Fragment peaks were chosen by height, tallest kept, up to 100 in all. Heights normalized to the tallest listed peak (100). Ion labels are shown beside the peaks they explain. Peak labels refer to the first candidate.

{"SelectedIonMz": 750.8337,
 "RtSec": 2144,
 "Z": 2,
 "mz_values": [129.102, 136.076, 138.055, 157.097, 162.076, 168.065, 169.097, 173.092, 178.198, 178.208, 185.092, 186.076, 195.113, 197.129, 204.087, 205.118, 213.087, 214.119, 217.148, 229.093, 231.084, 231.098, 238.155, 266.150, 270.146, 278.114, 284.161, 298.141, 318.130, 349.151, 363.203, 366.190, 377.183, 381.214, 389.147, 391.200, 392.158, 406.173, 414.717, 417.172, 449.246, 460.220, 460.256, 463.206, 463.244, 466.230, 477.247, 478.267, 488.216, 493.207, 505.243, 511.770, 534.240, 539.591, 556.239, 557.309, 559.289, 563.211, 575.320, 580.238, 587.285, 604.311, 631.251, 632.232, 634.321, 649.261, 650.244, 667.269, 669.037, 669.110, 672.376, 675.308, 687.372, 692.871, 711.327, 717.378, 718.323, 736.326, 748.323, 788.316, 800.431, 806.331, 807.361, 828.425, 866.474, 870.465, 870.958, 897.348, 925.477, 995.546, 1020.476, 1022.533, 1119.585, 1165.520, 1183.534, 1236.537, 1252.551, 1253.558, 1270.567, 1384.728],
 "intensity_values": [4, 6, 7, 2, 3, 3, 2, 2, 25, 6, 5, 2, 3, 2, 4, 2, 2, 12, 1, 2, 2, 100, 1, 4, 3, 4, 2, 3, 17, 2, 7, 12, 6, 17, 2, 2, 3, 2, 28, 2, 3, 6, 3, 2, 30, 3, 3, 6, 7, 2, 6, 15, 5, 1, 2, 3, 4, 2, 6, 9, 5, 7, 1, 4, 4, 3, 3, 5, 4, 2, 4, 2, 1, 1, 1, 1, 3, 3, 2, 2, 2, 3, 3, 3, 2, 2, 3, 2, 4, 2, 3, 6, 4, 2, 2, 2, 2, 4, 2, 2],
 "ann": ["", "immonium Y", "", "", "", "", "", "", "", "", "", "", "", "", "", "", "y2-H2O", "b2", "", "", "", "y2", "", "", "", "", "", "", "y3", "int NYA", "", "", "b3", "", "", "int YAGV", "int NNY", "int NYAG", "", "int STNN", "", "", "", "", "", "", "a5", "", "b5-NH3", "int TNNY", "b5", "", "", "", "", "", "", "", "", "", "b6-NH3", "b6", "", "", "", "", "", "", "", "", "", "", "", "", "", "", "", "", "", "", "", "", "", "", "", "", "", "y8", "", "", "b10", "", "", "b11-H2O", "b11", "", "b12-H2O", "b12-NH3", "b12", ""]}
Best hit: VNYAGVSTNNYSPD (almost certain)
Explained intensity: 37%
Backbone bonds with an ion: 7 of 13
Neutral mass: 1499.653 Da
Residues the ladder does not order: V1-N2, A4-G5, S7-N10, P13-D14

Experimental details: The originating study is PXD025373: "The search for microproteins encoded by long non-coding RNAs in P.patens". Sample from Physcomitrium patens. Sample details: material: gametophore; extract: endogenous peptides. Measurement was carried out with no protease digestion. Acquisition: HCD on Q Exactive HF.